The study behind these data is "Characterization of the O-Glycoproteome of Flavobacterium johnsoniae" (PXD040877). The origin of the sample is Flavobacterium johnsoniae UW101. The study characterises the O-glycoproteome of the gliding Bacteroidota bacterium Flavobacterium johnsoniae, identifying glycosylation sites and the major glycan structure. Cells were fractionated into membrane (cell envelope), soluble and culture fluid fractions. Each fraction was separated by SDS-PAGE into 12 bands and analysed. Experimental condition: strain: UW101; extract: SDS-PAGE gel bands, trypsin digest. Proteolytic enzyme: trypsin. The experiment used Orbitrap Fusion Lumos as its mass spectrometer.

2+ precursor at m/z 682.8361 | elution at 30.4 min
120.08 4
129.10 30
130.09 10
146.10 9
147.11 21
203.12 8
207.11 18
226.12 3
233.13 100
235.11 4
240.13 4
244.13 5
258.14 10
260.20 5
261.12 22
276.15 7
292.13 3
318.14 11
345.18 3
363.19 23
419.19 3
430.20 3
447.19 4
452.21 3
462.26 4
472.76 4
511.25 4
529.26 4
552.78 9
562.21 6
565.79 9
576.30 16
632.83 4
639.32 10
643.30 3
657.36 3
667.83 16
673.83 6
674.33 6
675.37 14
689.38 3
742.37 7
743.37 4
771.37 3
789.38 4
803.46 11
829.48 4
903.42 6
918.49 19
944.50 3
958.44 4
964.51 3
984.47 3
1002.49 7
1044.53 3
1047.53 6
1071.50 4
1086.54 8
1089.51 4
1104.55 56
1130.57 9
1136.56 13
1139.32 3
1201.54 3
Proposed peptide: not identified
Neutral mass: 1363.658 Da